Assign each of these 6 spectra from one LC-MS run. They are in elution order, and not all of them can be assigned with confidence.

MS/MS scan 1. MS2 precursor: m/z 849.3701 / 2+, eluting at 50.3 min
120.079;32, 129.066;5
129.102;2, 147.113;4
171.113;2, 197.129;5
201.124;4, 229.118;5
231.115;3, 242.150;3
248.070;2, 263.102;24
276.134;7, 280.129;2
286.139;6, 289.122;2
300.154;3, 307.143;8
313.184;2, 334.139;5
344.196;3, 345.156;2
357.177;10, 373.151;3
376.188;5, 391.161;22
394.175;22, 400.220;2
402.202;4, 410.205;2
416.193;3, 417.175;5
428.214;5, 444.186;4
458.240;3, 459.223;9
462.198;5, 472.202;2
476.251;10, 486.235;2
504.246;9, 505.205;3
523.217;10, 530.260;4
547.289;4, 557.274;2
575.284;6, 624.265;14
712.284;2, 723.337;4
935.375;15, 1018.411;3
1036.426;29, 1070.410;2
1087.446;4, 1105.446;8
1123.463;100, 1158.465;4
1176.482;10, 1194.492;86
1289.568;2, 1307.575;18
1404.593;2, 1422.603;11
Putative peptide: GAFDLASTN(-17.03)DVTESC(+57.02)K
ID confidence: medium
Measured neutral mass: 1696.726 Da
Annotated peaks: 120.08 = imm. F; 129.07 = b2; 129.10 = y1-H2O; 147.11 = y1; 201.12 = internal-VT; 229.12 = internal-DL; 248.07 = internal-SC(+57.02); 263.10 = internal-FD; 276.13 = b3; 300.15 = internal-DLA; 307.14 = y2; 334.14 = internal-AFD; 373.15 = b4-H2O; 376.19 = internal-FDL; 391.16 = b4; 394.18 = y3; 476.25 = a5; 486.24 = b5-H2O; 504.25 = b5; 505.21 = y4-H2O; 523.22 = y4; 547.29 = a6; 557.27 = b6-H2O; 575.28 = b6; 624.27 = y5; 723.34 = y6; 935.38 = y8; 1018.41 = y9-H2O; 1036.43 = y9; 1105.45 = y10-H2O; 1123.46 = y10; 1176.48 = y11-H2O; 1194.49 = y11; 1289.57 = y12-H2O; 1307.58 = y12; 1404.59 = y13-H2O; 1422.60 = y13

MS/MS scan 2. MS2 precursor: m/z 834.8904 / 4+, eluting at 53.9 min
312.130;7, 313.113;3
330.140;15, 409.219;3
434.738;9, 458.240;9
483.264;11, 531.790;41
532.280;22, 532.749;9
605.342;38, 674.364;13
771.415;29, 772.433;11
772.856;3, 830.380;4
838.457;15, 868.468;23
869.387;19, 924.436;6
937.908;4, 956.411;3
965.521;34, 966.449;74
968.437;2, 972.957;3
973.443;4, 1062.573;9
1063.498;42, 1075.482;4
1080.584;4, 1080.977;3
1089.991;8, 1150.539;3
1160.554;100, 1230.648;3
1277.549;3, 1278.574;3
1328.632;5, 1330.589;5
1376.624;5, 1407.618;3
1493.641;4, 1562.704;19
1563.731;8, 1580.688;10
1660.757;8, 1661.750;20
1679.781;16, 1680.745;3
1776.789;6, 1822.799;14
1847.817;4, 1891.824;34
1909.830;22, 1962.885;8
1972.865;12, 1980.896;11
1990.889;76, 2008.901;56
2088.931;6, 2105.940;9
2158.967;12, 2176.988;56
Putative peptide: NSQPSTPSHTIQEHDYSVPAPPPPS(+79.97)PVSFR
ID confidence: high
Chemical formula: C144H215N40O50P
Monoisotopic mass: 3335.5248 Da
Source protein: Uncharacterized protein (SMACR_03115, A0A8S8ZZR6)
Residues: 37-66
Measured neutral mass: 3335.532 Da
Annotated peaks: 312.13 = b3-H2O; 313.11 = b3-NH3; 330.14 = b3; 409.22 = y3; 434.74 = y8-H3PO4^2; 483.26 = y9-H3PO4^2; 531.79 = y10-H3PO4^2; 605.34 = y5; 674.36 = y6-H3PO4; 771.42 = y7-H3PO4; 772.86 = b14^2; 830.38 = b15^2; 868.47 = y8-H3PO4; 869.39 = y7; 965.52 = y9-H3PO4; 966.45 = y8; 1062.57 = y10-H3PO4; 1063.50 = y9; 1150.54 = b11; 1160.55 = y10; 1230.65 = y12-H3PO4; 1328.63 = y12; 1660.76 = y15-NH3; 1822.80 = b16; 1891.82 = b17-H2O; 1909.83 = b17; 1980.90 = a18; 1990.89 = b18-H2O; 2008.90 = b18; 2088.93 = b19-NH3; 2105.94 = b19; 2158.97 = b20-H2O; 2176.99 = b20

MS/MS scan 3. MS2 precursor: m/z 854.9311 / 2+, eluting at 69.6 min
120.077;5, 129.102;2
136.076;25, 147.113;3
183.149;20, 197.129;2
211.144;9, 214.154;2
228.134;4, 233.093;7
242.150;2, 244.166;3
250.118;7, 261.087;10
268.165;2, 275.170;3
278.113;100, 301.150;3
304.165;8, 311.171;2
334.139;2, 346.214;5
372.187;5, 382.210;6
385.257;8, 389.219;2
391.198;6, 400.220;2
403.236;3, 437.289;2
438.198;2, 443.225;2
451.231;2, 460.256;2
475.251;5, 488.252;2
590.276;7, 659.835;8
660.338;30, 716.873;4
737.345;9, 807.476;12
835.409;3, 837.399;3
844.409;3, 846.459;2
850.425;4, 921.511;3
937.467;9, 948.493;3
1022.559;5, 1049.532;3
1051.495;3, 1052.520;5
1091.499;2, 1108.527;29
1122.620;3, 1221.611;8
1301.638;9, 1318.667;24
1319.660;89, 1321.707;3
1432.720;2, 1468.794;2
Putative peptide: YNIPIGNSLFDEAGAK
ID confidence: high
Chemical formula: C77H117N19O25
Monoisotopic mass: 1707.8468 Da
Source protein: Phosphoglycerate kinase (SMACR_03048, A0A8S8ZW14)
Residues: 249-264
Measured neutral mass: 1707.848 Da
Annotated peaks: 129.10 = y1-H2O; 136.08 = imm. Y; 147.11 = y1; 183.15 = internal-IP-CO; 211.14 = internal-IP; 228.13 = internal-NI; 250.12 = a2; 261.09 = b2-NH3; 268.17 = internal-PIG; 275.17 = y3; 278.11 = b2; 346.21 = y4; 372.19 = internal-IGNS; 382.21 = internal-PIGN; 391.20 = b3; 460.26 = a4; 475.25 = y5; 488.25 = b4; 590.28 = y6; 659.84 = y13^2; 737.35 = y7; 850.43 = y8; 937.47 = y9; 1051.50 = y10; 1091.50 = y11-NH3; 1108.53 = y11; 1221.61 = y12; 1301.64 = y13-NH3; 1318.67 = y13

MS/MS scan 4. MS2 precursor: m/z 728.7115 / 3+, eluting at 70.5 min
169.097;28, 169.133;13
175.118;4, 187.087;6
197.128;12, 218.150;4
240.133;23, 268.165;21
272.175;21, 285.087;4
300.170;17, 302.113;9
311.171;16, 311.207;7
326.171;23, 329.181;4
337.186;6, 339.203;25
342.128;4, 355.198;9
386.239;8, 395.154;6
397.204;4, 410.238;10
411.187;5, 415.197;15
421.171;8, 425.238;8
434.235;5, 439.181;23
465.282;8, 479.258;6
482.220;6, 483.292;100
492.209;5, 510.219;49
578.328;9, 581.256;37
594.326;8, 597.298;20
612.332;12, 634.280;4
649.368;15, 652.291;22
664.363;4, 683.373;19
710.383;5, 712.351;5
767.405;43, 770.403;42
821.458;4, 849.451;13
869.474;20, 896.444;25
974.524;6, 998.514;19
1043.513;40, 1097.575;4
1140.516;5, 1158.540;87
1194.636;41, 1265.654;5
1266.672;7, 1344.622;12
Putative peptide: (-18.01)-EETPAAAPAVAPVEVSAEPPAAK
ID confidence: medium
Measured neutral mass: 2183.113 Da
Annotated peaks: 169.10 = internal-PA; 169.13 = internal-PV-CO; 197.13 = internal-PV; 218.15 = y2; 240.13 = internal-PAA; 268.17 = internal-PAV; 311.17 = internal-PAAA; 326.17 = internal-PVE; 337.19 = internal-PPAA; 339.20 = internal-APAV; 342.13 = b3; 386.24 = y4; 411.19 = a4; 421.17 = b4-H2O; 425.24 = internal-PVEV; 439.18 = b4; 479.26 = internal-PAAAPA; 483.29 = y5; 492.21 = b5-H2O; 510.22 = b5; 581.26 = b6; 594.33 = y6-H2O; 612.33 = y6; 634.28 = b7-H2O; 652.29 = b7; 683.37 = y7; 770.40 = y8; 869.47 = y9; 998.51 = y10; 1097.58 = y11; 1194.64 = y12

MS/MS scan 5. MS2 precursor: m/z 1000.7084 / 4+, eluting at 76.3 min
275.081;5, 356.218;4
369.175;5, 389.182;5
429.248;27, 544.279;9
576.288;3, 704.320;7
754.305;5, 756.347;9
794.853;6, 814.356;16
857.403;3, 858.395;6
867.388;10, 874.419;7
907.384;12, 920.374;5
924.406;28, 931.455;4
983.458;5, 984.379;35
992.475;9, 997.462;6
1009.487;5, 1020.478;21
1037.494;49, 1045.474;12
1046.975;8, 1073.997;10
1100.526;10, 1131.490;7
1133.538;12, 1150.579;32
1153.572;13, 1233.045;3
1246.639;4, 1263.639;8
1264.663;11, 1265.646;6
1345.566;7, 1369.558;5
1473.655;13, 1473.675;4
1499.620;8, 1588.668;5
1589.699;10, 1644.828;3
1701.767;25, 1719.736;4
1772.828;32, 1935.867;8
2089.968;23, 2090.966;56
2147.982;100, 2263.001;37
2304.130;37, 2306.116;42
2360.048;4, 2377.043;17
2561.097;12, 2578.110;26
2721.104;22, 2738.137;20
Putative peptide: YPYSENLGILIC(+57.02)GGSNN(+0.98)GPGYALDNC(+57.02)VSTRPDDANPK
ID confidence: very low
Measured neutral mass: 3998.804 Da
Annotated peaks: 275.08 = internal-C(+57.02)GG; 389.18 = internal-PGYA; 429.25 = y4; 544.28 = y5; 704.32 = internal-PYSENL; 754.31 = b6; 756.35 = y7; 794.85 = y14^2; 867.39 = b7; 907.38 = b8-NH3; 924.41 = b8; 1020.48 = b9-NH3; 1037.49 = b9; 1045.47 = y19^2; 1074.00 = y20^2; 1100.53 = y10; 1131.49 = y21^2; 1133.54 = b10-NH3; 1150.58 = b10; 1246.64 = b11-NH3; 1263.64 = b11; 1473.66 = y28-NH3^2; 1473.68 = y13; 1701.77 = y15; 1772.83 = y16; 1935.87 = y17; 2089.97 = y19; 2090.97 = y19+i

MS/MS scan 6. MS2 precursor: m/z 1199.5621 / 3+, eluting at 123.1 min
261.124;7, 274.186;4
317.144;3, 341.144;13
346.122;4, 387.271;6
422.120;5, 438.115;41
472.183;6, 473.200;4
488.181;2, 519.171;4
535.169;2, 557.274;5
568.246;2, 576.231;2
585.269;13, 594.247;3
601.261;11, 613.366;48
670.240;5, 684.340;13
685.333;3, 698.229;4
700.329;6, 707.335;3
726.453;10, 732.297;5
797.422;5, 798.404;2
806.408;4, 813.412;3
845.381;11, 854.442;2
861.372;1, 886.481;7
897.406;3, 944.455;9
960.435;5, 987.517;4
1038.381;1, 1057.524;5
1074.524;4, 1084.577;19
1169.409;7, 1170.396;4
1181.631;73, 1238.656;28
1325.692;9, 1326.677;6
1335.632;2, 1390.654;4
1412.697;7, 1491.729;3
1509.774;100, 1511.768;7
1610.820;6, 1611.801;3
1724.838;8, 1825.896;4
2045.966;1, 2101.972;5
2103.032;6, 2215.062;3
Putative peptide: C(+39.99)FM(+15.99)PYPDQMLVLGGYTNTPSSGPPTC(+57.02)LPELVR
ID confidence: medium
Measured neutral mass: 3595.664 Da
Annotated peaks: 261.12 = internal-PY; 274.19 = y2; 317.14 = internal-TNT; 341.14 = internal-PDQ; 387.27 = y3; 438.12 = b3; 472.18 = internal-PDQM; 473.20 = internal-PYPD; 535.17 = b4; 585.27 = internal-PDQML; 601.26 = internal-PYPDQ; 613.37 = y5; 670.24 = a5; 684.34 = internal-PDQMLV; 698.23 = b5; 726.45 = y6; 732.30 = internal-PYPDQM; 886.48 = y7; 987.52 = y8; 1038.38 = b8; 1084.58 = y9; 1169.41 = b9; 1181.63 = y10; 1238.66 = y11; 1325.69 = y12; 1412.70 = y13; 1509.77 = y14; 1610.82 = y15; 1724.84 = y16; 1825.90 = y17; 2045.97 = y19; 2103.03 = y20

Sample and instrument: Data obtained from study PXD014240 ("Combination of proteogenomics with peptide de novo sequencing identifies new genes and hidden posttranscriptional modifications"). In terms of species, the sample is from Sordaria macrospora. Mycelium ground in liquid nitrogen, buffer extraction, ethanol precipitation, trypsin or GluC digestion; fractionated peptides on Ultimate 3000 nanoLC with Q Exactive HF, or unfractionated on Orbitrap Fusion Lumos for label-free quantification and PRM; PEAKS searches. Sample conditions: strain: R19027 (wild type); genotype: wild type; genome: PRJNA391581; material: mycelium; time: 7 days; medium: BMM liquid medium; method: trypsin digestion, pH 8. The peptides result from digestion with trypsin.